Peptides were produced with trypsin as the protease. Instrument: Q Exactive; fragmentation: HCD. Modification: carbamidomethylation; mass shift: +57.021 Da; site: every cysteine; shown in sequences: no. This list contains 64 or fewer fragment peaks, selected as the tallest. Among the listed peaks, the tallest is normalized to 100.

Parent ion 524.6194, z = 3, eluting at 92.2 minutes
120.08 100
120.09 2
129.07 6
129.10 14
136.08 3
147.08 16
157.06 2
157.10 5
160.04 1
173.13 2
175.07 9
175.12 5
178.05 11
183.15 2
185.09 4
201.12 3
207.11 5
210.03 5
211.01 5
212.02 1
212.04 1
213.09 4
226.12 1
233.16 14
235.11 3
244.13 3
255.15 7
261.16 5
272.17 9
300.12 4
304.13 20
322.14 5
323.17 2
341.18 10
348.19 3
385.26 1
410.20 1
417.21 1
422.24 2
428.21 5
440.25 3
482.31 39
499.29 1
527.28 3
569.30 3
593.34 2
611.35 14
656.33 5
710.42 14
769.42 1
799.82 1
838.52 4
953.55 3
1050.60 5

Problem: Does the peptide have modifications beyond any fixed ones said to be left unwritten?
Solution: Nope.

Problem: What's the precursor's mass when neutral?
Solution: Computed: 1570.836 Da. Method: (m/z − 1.00728) × 3.

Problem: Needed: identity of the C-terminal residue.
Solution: Arginine (R).

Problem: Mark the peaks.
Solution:
  175.12 y1
  272.17 y2
  385.26 y3
  482.31 y4
  611.35 y5
  710.42 y6
  838.52 y7
  953.55 y8
  1050.60 y9
  175.07 b2
  322.14 b3
  255.15 y2-NH3
  593.34 y5-H2O
  157.06 b2-H2O
  304.13 b3-H2O
  417.21 b4-H2O
  147.08 a2
  157.10 internal SP-CO
  173.13 internal LS-CO
  185.09 internal SP
  201.12 internal LS
  207.11 internal SF-CO
  213.09 internal PD
  233.16 internal FL-CO
  235.11 internal SF
  244.13 internal DK
  261.16 internal FL
  300.12 internal SPD
  341.18 internal PDK
  348.19 internal SFL
  428.21 internal SPDK
  440.25 internal PDKV
  569.30 internal PDKVE
  120.08 imm F

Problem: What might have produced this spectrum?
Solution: SSFLSPDKVEPLPR (confident)